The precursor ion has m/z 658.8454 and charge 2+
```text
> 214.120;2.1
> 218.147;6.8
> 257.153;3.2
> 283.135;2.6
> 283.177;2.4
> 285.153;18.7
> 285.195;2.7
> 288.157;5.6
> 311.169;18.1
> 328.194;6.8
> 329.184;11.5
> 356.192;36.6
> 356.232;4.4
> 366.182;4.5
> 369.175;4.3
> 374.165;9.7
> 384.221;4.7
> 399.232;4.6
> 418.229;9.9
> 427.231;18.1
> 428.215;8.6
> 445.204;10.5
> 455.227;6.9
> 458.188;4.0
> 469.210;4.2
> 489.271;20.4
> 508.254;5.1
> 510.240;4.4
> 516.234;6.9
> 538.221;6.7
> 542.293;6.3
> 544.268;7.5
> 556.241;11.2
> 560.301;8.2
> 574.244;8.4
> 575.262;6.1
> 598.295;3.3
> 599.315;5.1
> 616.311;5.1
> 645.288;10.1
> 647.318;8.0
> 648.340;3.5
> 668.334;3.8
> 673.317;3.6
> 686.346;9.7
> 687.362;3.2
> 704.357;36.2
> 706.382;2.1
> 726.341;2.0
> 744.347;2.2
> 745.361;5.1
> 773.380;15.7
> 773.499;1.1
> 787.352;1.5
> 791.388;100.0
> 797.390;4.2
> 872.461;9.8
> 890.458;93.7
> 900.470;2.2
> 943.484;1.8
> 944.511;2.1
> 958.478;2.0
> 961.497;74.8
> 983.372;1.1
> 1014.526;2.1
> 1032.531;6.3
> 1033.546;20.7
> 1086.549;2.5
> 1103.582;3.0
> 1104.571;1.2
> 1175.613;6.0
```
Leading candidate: AAAAAAAAAKNGSSGK - high, 85%
PTMs: none | Chemical formula: C53H93N19O20 | Explained intensity: 38% | Backbone bonds with an ion: 4 of 15 | Protein: Paired mesoderm homeobox protein 2B (PHOX2B, Q99453) | Residues: 159-174 | Organism: Homo sapiens | Neutral mass: 1315.676 Da
Interpreted peaks:
m/z 214.12: b3
m/z 285.15: b4
m/z 328.19: a5
m/z 356.19: b5
m/z 366.18: y8-NH3++
m/z 399.23: a6
m/z 427.23: b6
m/z 508.25: y12-NH3++
m/z 872.46: y10-H2O
m/z 890.46: y10
m/z 943.48: y11-H2O
m/z 961.50: y11
m/z 1014.53: y12-H2O
m/z 1032.53: y12
m/z 1086.55: y13-NH3
m/z 1103.58: y13

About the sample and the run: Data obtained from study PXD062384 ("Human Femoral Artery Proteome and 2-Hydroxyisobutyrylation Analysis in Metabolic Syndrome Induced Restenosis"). Sampled organism(s): Homo sapiens. The peptides result from digestion with trypsin. The data come from timsTOF Pro. Charge deconvolution was applied to those fragments whose charge was readable.